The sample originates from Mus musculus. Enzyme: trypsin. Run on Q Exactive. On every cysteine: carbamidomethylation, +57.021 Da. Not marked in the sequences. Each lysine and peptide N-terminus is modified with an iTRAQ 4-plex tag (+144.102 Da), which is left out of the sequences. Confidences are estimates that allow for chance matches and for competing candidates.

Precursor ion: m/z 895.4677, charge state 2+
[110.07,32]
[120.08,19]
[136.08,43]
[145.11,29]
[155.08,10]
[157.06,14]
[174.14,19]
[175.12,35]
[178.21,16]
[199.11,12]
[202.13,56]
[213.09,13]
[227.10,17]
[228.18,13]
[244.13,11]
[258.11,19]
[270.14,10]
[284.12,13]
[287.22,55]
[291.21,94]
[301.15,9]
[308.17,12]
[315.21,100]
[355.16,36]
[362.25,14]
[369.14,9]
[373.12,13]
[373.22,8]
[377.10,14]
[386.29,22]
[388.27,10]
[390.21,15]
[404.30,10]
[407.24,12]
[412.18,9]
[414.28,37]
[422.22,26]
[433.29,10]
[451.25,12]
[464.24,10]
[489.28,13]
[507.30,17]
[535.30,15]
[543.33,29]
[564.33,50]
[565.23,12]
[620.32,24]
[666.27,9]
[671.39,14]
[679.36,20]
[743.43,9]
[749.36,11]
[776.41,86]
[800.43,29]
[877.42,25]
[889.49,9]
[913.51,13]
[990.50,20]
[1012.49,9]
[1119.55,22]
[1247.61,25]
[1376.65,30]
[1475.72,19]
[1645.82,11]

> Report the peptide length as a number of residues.
Number of residues: 14.

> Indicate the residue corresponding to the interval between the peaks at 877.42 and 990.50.
The difference is 113.08, which corresponds to leucine or isoleucine (L/I), residue mass 113.08.

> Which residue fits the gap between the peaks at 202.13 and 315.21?
Here the gap is 113.08, a match for leucine or isoleucine (L/I) with its residue mass of 113.08.

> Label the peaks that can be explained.
y1 (175.12), y3 (390.21), y4 (489.28), y5 (620.32), y6 (749.36), y7 (877.42), y8 (990.50), y9 (1119.55), y10 (1247.61), y11 (1376.65), y12 (1475.72), b1 (202.13), b2 (315.21), b3 (414.28), b4 (543.33), b5 (671.39), b6 (800.43), b7 (913.51), a1 (174.14), a2 (287.22), a3 (386.29), int EQ (258.11), whole tag (145.11)

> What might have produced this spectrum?
GIVEQEIQEMVSQR [secure]

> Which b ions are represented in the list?
b1, b2, b3, b4, b5, b6 and b7.

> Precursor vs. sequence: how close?
Referenced to the computed m/z of 895.4654, the error is +2.6 ppm.

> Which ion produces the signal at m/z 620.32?
The m/z 620.32 peak is y5, meaning the last 5 residues (MVSQR), charge 1+.

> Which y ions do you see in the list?
y1, y3, y4, y5, y6, y7, y8, y9, y10, y11 and y12.